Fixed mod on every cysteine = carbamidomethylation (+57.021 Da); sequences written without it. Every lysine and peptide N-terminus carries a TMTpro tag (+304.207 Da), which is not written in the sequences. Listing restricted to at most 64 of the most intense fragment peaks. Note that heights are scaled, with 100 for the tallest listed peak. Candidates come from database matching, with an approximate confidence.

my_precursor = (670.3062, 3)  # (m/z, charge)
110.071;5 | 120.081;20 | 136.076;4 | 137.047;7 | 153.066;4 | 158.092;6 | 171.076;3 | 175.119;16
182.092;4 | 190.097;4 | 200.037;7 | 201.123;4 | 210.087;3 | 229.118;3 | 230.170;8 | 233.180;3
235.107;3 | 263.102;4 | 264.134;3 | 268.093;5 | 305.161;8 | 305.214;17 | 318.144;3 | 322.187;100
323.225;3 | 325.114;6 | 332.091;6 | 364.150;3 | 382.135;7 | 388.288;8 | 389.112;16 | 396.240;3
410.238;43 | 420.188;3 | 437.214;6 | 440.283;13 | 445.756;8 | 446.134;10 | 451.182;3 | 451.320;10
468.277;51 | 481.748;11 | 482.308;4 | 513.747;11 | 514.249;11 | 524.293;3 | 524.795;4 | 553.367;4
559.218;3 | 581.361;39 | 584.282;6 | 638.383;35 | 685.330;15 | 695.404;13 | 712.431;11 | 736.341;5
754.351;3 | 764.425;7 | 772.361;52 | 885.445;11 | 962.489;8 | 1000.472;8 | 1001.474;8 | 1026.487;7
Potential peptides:
1. YLGGS(ph)M(ox)DLSTFDFR | 0.99
Modifications: phosphorylation on S5 and oxidation on M6 | Chemical formula: C80[13C]7H131N18[15N]2O30PS | Theoretical neutral mass: 2007.8974 Da | Share of listed intensity explained: 66% | Backbone bonds with an ion: 12 of 13 | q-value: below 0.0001 | Protein: Methyl-CpG-binding domain protein 3 (MBD3, O95983) | Precursor neutral mass: 2007.897 Da
Assignments:
120.08  imm. F
136.08  imm. Y
158.09  y1-NH3
175.12  y1
201.12  internal LS
229.12  internal DL
235.11  internal FD-CO
263.10  internal FD
305.16  y2-NH3
305.21  tag ion
322.19  y2
364.15  internal TFD
420.19  y3-NH3
437.21  y3
440.28  a1
451.18  internal STFD
468.28  b1
553.37  a2
581.36  b2
584.28  y4
638.38  b3
685.33  y5
695.40  b4
754.35  y6-H2O
764.43  b5-H3PO4
772.36  y6
885.45  y7
1000.47  y8
1001.47  y8 isotope
1026.49  b7-H3PO4

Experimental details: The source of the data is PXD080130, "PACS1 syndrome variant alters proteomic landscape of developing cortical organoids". The origin of the sample is Homo sapiens. Sample conditions: material: cortical organoids. Protein digestion was performed with trypsin. Fragmentation was carried out by HCD, with Orbitrap Fusion Lumos as the instrument.